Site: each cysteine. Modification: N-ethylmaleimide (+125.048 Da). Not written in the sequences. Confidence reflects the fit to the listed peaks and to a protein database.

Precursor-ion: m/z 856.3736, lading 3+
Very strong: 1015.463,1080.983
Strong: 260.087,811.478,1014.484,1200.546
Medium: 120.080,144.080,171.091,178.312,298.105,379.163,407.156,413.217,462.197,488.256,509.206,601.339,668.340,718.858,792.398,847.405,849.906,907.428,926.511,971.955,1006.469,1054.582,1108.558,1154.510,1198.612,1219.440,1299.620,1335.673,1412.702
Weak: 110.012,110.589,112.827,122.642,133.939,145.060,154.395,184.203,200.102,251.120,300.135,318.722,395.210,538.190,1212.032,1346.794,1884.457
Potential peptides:
- SGDFMSEDDFTHGSQDPILGAGGAR, probability 99%
Chemical formula: C107H159N31O41S
Monoisotopic mass: 2566.1030 Da
Mass error: -1.6 ppm
Explained intensity: 66%
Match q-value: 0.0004
Measured neutral mass: 2566.099 Da
Order taken from the database: S1-G2, G13-Q15, P17-I18, G20-R25
Annotation: 1015.46 (y20^2+) | 1080.98 (y21^2+) | 811.48 (y9) | 260.09 (b3) | 488.26 (y6) | 1198.61 (y13) | 971.96 (y19^2+) | 907.43 (y18^2+) | 601.34 (y7) | 668.34 (y14^2+) | 120.08 (F immonium) | 379.16 (a4) | 849.91 (y17^2+) | 1154.51 (y22^2+) | 407.16 (b4) | 1006.47 (y20-H2O^2+) | 792.40 (y16^2+) | 1335.67 (y14) | 926.51 (y10) | 718.86 (y15^2+) | 145.06 (b2) | 538.19 (b5) | 1212.03 (y23^2+)

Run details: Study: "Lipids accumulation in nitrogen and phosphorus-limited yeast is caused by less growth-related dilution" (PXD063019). The study covers Yarrowia lipolytica and Rhodotorula toruloides. Sample conditions: strain: IFO0880; material: cells; method: label-free data-dependent acquisition, Orbitrap Fusion Lumos. Protease: trypsin. Ion dissociation was performed by HCD.